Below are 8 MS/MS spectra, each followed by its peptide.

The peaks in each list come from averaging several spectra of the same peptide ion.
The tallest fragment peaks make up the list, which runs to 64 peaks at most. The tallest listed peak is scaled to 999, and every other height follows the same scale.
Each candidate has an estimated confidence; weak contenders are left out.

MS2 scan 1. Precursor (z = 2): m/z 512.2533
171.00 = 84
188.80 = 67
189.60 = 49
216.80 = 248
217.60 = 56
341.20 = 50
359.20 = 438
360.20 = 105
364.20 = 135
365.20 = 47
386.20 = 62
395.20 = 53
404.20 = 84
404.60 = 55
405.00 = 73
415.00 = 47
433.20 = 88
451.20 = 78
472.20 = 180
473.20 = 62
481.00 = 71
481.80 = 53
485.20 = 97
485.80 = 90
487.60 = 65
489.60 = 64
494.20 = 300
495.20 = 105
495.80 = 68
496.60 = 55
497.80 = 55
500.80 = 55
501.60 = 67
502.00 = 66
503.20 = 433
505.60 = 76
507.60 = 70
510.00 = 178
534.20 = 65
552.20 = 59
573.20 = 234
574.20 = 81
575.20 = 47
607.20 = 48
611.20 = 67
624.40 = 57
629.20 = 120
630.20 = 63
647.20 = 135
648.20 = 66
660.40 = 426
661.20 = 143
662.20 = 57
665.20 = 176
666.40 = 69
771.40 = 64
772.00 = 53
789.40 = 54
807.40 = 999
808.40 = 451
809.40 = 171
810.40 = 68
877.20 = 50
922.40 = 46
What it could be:
* TDFSTLPDK, probability 0.99
Fragment matches: 341.20 [y3-H2O] | 359.20 [y3] | 360.20 [y3 M+1] | 364.20 [b3] | 365.20 [b3 M+1] | 404.20 [y7++] | 433.20 [b4-H2O] | 451.20 [b4] | 472.20 [y4] | 473.20 [y4 M+1] | 503.20 [precursor-H2O++] | 534.20 [b5-H2O] | 552.20 [b5] | 573.20 [y5] | 574.20 [y5 M+1] | 647.20 [b6-H2O] | 648.20 [b6-H2O M+1] | 660.40 [y6] | 665.20 [b6] | 789.40 [y7-H2O] | 807.40 [y7] | 808.40 [y7 M+1] | 922.40 [y8]

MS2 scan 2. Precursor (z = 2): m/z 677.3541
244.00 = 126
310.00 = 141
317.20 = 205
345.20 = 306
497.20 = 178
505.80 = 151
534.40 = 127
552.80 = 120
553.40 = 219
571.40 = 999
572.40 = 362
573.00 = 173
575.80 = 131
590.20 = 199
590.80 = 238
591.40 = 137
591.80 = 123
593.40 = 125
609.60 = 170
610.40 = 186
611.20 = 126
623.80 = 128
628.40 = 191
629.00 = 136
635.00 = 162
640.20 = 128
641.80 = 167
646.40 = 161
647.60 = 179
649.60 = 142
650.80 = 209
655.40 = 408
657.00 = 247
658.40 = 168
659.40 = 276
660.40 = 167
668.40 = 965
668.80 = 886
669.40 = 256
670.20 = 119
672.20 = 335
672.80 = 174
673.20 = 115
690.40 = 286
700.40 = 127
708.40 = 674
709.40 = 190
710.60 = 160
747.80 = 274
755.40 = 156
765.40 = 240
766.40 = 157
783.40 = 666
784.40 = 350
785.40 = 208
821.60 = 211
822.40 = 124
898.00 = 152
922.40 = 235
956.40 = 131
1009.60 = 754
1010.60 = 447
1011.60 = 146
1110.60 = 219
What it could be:
* SSGISTIHPETPK, probability 0.99
Fragment matches: 317.20 [a4] | 345.20 [b4 or y3] | 571.40 [y5] | 572.40 [y5 M+1] | 628.40 [b7-H2O] | 646.40 [b7] | 668.40 [precursor-H2O++] | 690.40 [y6-H2O] | 708.40 [y6] | 709.40 [y6 M+1] | 765.40 [b8-H2O] | 783.40 [b8] | 784.40 [b8 M+1] | 821.60 [y7] | 822.40 [y7 M+1] | 922.40 [y8] | 1009.60 [y9] | 1010.60 [y9 M+1] | 1110.60 [b11]

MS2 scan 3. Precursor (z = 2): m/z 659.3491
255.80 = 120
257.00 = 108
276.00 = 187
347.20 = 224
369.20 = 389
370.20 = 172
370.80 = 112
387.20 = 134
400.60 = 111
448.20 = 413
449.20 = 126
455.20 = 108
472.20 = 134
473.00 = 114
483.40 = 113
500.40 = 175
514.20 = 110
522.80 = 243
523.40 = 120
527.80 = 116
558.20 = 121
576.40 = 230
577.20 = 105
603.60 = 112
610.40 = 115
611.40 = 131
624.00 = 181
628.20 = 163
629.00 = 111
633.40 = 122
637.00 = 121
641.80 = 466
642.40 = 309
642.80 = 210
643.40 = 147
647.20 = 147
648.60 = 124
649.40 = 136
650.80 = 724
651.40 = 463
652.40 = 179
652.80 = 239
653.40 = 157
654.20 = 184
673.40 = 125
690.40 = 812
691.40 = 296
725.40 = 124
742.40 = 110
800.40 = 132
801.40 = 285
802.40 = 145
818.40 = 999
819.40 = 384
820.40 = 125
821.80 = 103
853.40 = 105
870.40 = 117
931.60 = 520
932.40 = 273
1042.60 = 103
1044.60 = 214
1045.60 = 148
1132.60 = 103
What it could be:
* WSLLQNQTATR, probability 0.99
Fragment matches: 276.00 [y2] | 347.20 [y3] | 369.20 [b3-H2O] | 387.20 [b3] | 448.20 [y4] | 449.20 [y4 M+1] | 500.40 [b4] | 522.80 [y9++] | 576.40 [y5] | 610.40 [b5-H2O] | 611.40 [b5-NH3] | 628.20 [b5] | 650.80 [precursor-H2O++] | 690.40 [y6] | 691.40 [y6 M+1] | 725.40 [b6-NH3] | 742.40 [b6] | 800.40 [y7-H2O] | 801.40 [y7-NH3] | 802.40 [y7-NH3 M+1] | 818.40 [y7] | 819.40 [y7 M+1] | 853.40 [b7-NH3] | 870.40 [b7] | 931.60 [y8] | 932.40 [y8 M+1] | 1042.60 [b9] | 1044.60 [y9] | 1045.60 [y9 M+1]

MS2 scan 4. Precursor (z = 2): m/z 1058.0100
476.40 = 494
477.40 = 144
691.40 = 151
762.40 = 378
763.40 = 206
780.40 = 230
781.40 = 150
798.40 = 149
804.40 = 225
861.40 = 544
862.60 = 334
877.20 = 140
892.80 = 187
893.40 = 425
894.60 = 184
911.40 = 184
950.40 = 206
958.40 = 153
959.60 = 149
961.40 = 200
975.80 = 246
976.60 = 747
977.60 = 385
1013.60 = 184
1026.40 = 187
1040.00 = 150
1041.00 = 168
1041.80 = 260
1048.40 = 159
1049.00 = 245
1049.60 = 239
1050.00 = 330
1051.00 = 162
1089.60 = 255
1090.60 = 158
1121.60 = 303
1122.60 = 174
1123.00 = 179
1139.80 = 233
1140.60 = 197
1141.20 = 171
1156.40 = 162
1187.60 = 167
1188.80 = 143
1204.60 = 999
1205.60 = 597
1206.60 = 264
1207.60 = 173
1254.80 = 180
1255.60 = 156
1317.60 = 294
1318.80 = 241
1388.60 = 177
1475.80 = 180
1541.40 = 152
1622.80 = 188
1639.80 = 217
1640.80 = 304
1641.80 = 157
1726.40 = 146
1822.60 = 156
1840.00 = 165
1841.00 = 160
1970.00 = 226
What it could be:
* SIYEFSAIDIDGNDVSLEK, probability 0.99
Fragment matches: 476.40 [y4] | 477.40 [y4 M+1] | 780.40 [b7-H2O] | 781.40 [b7-H2O M+1] | 798.40 [b7] | 804.40 [y7] | 861.40 [y8] | 862.60 [y8 M+1] | 893.40 [b8-H2O] | 894.60 [b8-H2O M+1] | 911.40 [b8] | 958.40 [y9-H2O or y17++] | 976.60 [y9] | 977.60 [y9 M+1] | 1026.40 [b9] | 1049.00 [precursor-H2O++] | 1089.60 [y10] | 1090.60 [y10 M+1] | 1121.60 [b10-H2O] | 1122.60 [b10-H2O M+1] | 1139.80 [b10] | 1187.60 [y11-NH3] | 1204.60 [y11] | 1205.60 [y11 M+1] | 1254.80 [b11] | 1317.60 [y12] | 1388.60 [y13] | 1475.80 [y14] | 1622.80 [y15] | 1639.80 [b15] | 1840.00 [b17] | 1841.00 [b17 M+1]

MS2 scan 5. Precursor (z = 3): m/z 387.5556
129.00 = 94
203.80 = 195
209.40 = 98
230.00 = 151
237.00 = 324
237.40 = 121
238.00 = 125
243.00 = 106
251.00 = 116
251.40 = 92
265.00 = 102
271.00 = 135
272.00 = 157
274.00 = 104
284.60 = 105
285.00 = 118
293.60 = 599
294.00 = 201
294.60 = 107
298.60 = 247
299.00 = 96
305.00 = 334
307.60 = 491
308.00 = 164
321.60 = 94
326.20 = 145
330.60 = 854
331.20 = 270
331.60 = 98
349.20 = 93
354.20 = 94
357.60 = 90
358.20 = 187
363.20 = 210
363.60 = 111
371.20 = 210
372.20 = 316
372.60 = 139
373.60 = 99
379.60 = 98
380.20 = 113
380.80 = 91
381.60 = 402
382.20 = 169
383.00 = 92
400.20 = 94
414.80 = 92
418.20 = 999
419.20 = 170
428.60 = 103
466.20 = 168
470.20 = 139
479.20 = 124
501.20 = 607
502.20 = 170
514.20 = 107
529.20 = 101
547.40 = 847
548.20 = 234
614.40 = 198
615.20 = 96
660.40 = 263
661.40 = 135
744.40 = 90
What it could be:
* TKDGVLEITGK, probability 0.99
Fragment matches: 230.00 [b2] | 251.00 [b5++] | 305.00 [y3] | 307.60 [b6++] | 330.60 [y6++] | 372.20 [b7++] | 380.20 [y7++] | 381.60 [precursor-H2O+++] | 418.20 [y4] | 419.20 [y4 M+1] | 428.60 [b8++] | 466.20 [y9++] | 479.20 [b9++] | 501.20 [b5] | 502.20 [b5 M+1] | 547.40 [y5] | 614.40 [b6] | 660.40 [y6] | 661.40 [y6 M+1]

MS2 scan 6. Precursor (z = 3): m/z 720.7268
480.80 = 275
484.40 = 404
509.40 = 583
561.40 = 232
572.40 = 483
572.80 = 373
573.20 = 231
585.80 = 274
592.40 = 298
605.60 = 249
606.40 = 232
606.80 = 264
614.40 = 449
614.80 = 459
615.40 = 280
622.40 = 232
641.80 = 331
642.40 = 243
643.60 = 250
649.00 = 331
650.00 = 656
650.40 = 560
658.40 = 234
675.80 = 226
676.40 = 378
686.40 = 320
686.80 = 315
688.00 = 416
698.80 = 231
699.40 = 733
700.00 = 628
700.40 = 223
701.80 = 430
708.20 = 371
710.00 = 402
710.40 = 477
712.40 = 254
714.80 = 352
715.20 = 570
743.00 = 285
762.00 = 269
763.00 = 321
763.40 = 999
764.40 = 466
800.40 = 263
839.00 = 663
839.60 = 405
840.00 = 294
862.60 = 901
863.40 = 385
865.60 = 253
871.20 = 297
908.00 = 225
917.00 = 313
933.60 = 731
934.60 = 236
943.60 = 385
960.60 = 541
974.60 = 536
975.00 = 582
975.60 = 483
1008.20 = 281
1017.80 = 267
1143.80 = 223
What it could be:
* VLDRPGPPQGPLAVSDITAEK, probability 0.99
Fragment matches: 480.80 [b9++] | 484.40 [b4] | 509.40 [b10++] | 561.40 [y5] | 572.40 [y11++] | 605.60 [b12-H2O++] | 614.40 [b12++] | 650.00 [b13++] | 658.40 [y6-H2O] | 676.40 [y6] | 699.40 [b14++] | 714.80 [precursor-H2O+++] | 743.00 [b15++] | 762.00 [y15++] | 763.40 [y7] | 764.40 [y7 M+1] | 800.40 [b16++] | 839.00 [y17++] | 862.60 [y8] | 863.40 [y8 M+1] | 917.00 [y18++] | 933.60 [y9] | 934.60 [y9 M+1] | 960.60 [b9] | 974.60 [y19++] | 1143.80 [y11]

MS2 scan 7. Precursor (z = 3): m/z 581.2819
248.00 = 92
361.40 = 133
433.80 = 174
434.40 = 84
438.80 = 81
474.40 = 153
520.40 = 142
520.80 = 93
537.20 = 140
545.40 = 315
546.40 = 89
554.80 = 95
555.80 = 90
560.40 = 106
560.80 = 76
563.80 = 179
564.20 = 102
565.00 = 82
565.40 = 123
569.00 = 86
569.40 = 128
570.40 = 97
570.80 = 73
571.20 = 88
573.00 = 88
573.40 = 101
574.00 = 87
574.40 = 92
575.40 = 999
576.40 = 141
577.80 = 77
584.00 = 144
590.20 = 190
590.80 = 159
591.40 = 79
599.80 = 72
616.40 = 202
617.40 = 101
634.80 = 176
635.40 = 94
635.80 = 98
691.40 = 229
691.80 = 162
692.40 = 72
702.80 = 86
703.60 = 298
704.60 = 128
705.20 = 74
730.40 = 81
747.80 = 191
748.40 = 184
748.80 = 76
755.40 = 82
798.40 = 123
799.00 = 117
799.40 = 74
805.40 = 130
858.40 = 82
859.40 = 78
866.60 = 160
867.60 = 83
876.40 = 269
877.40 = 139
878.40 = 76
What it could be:
* TNDVEDMAYSAALLTK, probability 0.99
Fragment matches: 361.40 [y3] | 433.80 [y8++] | 438.80 [b8++] | 474.40 [y4] | 520.40 [b9++] | 545.40 [y5] | 546.40 [y5 M+1] | 563.80 [b10++] | 575.40 [precursor-H2O+++] | 616.40 [y6] | 617.40 [y6 M+1] | 634.80 [b12++] | 691.40 [b13++] | 703.60 [y7] | 704.60 [y7 M+1] | 798.40 [b15++] | 805.40 [b7] | 858.40 [b8-H2O] | 866.60 [y8] | 867.60 [y8 M+1] | 876.40 [b8] | 877.40 [b8 M+1]

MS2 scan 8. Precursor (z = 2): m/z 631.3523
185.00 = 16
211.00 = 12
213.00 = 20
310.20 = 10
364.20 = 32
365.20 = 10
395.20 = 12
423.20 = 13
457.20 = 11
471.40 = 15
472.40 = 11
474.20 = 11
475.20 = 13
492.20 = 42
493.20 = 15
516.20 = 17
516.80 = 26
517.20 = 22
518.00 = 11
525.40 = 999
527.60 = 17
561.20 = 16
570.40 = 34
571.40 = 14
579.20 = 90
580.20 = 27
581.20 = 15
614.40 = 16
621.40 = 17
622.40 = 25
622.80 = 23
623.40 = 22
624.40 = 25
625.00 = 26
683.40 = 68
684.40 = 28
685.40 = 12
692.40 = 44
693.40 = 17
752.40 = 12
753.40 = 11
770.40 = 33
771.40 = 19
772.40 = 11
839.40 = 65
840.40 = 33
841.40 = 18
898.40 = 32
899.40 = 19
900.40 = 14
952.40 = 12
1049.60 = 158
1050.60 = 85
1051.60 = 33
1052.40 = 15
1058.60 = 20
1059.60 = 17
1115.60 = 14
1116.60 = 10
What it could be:
* VIPLFLSQC(cam)GK, probability 0.99
Fragment matches: 213.00 [b2] | 364.20 [y3] | 365.20 [y3 M+1] | 492.20 [y4] | 493.20 [y4 M+1] | 525.40 [y9++] | 570.40 [b5] | 571.40 [b5 M+1] | 579.20 [y5] | 580.20 [y5 M+1] | 622.40 [precursor-H2O++] | 683.40 [b6] | 684.40 [b6 M+1] | 692.40 [y6] | 693.40 [y6 M+1] | 770.40 [b7] | 771.40 [b7 M+1] | 839.40 [y7] | 840.40 [y7 M+1] | 898.40 [b8] | 899.40 [b8 M+1] | 1049.60 [y9] | 1050.60 [y9 M+1] | 1058.60 [b9] | 1059.60 [b9 M+1]

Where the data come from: The biological material was derived from Danio rerio. Fragmentation | CID. Fragment m/z values are accurate only to about 0.5.